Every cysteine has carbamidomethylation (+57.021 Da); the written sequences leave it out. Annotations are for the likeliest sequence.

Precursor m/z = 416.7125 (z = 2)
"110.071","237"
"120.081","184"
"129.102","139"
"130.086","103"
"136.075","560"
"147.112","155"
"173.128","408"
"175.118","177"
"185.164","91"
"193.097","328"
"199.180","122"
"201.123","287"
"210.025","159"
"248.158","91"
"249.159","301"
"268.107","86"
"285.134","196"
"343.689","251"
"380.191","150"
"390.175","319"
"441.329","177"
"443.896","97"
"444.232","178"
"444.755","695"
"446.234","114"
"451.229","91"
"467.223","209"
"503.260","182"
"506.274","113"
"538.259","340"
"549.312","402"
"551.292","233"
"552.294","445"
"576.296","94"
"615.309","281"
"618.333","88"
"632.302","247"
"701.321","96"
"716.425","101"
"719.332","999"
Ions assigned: 390.175 y3, 503.260 y4, 632.302 y5, 719.332 y6, 201.123 b2, 701.321 y6-H2O, 173.128 a2, 380.191 ELH internal, 451.229 ELHA internal, 467.223 SELH internal, 110.071 imm H, 136.075 imm Y
Match: LSELHAY (98%)
Modified residues: none
Formula: C38H57N9O12
Calculated mass: 831.4127 Da
Error: -2.7 ppm
Backbone bonds with an ion: 4 of 6
Protein match: Hemoglobin subunit zeta (HBZ, P02008)
Residues: 84-90
Species: Homo sapiens
Peptide ends: one end was not made by the enzyme

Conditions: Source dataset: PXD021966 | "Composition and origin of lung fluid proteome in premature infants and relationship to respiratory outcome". In terms of species, the sample is from Homo sapiens. The protease here was trypsin. These are HCD spectra acquired on Q Exactive.